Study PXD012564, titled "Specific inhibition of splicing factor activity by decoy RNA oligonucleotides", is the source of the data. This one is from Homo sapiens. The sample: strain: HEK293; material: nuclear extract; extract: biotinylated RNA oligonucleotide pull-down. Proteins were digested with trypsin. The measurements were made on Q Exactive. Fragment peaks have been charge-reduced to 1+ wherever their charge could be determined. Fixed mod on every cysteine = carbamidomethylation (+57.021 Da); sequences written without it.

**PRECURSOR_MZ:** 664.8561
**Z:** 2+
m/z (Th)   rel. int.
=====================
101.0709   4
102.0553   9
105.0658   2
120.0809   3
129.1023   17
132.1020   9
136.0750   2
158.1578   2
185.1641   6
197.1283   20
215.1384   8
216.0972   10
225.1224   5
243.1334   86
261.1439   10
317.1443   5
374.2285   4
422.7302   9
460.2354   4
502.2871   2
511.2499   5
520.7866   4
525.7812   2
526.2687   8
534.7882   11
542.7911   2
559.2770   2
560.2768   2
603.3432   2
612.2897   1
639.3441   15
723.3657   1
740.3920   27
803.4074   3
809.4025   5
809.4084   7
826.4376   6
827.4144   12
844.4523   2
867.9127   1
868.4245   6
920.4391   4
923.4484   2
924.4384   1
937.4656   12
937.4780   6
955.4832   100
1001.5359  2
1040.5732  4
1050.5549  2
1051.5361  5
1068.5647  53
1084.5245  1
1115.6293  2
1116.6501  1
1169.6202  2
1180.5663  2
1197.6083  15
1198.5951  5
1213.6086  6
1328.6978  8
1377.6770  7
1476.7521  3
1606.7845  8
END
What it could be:
1) KPANDITSQLEI (0.99)
Formula: C57H97N15O21 | Calculated mass: 1327.6983 Da | Precursor error: -0.5 ppm | Share of listed intensity explained: 73% | Measured neutral mass: 1327.698 Da
Interpreted peaks: 132.1020: y1 +I, 261.1439: y2 +E, 374.2285: y3 +L, 502.2871: y4 +Q, 639.3441: b6, 740.3920: b7 +T, 955.4832: b9 +SQ, 1068.5647: b10 +L, 534.7882: b10(2+), 1197.6083: b11 +E, 243.1334: y2-H2O, 723.3657: b7-NH3, 809.4084: b8-H2O, 937.4780: b9-H2O, 1050.5549: b10-H2O, 1051.5361: b10-NH3, 525.7812: b10-H2O(2+), 1040.5732: a10, 1169.6202: a11, 1328.6978: p, 197.1283: IT-H2O internal, 215.1384: IT internal, 216.0972: SQ internal, 317.1443: TSQ internal, 511.2499: PANDI internal, 101.0709: imm(Q), 102.0553: imm(E)